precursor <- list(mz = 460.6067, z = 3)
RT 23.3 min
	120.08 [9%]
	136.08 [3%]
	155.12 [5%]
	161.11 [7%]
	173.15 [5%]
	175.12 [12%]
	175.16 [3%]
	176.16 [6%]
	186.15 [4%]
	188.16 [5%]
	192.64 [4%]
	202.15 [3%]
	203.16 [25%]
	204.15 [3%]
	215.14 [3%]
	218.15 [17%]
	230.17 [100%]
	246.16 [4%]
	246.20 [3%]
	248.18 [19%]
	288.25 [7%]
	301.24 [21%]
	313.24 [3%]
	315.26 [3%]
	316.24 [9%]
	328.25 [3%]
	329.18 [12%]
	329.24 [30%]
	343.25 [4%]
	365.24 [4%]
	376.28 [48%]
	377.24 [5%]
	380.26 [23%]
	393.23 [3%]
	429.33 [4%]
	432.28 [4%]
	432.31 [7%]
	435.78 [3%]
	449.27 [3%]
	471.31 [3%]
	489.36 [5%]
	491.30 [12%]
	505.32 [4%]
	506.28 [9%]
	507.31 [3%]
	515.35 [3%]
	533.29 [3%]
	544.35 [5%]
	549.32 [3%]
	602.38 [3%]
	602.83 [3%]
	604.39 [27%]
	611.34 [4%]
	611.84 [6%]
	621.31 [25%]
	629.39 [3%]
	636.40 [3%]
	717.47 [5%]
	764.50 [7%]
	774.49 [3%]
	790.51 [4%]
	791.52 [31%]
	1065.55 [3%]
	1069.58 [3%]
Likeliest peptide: [TMT6plex]-FEDLNK[TMT6plex]R - probable
Mods: a TMT 6/10/11-plex tag on the N-terminus and a TMT 6/10/11-plex tag on K6
Molecular formula: C56[13C]8H104N14[15N]2O17
Theoretical neutral mass: 1378.7974 Da
Precursor error: +0.6 ppm
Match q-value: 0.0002
Stretches of unproven order: L4-K6
What each peak is:
	120.08 [9%] [immonium F]
	136.08 [3%] [unknown]
	155.12 [5%] [unknown]
	161.11 [7%] [unknown]
	173.15 [5%] [unknown]
	175.12 [12%] [y1]
	175.16 [3%] [unknown]
	176.16 [6%] [unknown]
	186.15 [4%] [unknown]
	188.16 [5%] [unknown]
	192.64 [4%] [unknown]
	202.15 [3%] [unknown]
	203.16 [25%] [unknown]
	204.15 [3%] [unknown]
	215.14 [3%] [unknown]
	218.15 [17%] [unknown]
	230.17 [100%] [whole tag]
	246.16 [4%] [unknown]
	246.20 [3%] [unknown]
	248.18 [19%] [unknown]
	288.25 [7%] [unknown]
	301.24 [21%] [unknown]
	313.24 [3%] [unknown]
	315.26 [3%] [unknown]
	316.24 [9%] [unknown]
	328.25 [3%] [unknown]
	329.18 [12%] [unknown]
	329.24 [30%] [unknown]
	343.25 [4%] [unknown]
	365.24 [4%] [unknown]
	376.28 [48%] [unknown]
	377.24 [5%] [b1]
	380.26 [23%] [y4²⁺]
	393.23 [3%] [unknown]
	429.33 [4%] [unknown]
	432.28 [4%] [unknown]
	432.31 [7%] [unknown]
	435.78 [3%] [unknown]
	449.27 [3%] [unknown]
	471.31 [3%] [unknown]
	489.36 [5%] [unknown]
	491.30 [12%] [unknown]
	505.32 [4%] [unknown]
	506.28 [9%] [b2]
	507.31 [3%] [unknown]
	515.35 [3%] [y2-NH3]
	533.29 [3%] [unknown]
	544.35 [5%] [unknown]
	549.32 [3%] [unknown]
	602.38 [3%] [unknown]
	602.83 [3%] [unknown]
	604.39 [27%] [unknown]
	611.34 [4%] [unknown]
	611.84 [6%] [unknown]
	621.31 [25%] [b3]
	629.39 [3%] [y3-NH3]
	636.40 [3%] [unknown]
	717.47 [5%] [unknown]
	764.50 [7%] [unknown]
	774.49 [3%] [unknown]
	790.51 [4%] [unknown]
	791.52 [31%] [unknown]
	1065.55 [3%] [unknown]
	1069.58 [3%] [unknown]

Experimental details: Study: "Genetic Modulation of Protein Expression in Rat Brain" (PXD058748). In terms of species, the sample is from Rattus norvegicus. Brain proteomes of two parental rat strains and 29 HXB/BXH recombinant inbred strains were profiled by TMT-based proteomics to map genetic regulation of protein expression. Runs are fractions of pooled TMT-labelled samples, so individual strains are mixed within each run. Experimental condition: material: whole brain. The proteins underwent trypsin digestion. Fragmentation: HCD; instrument: Orbitrap Fusion.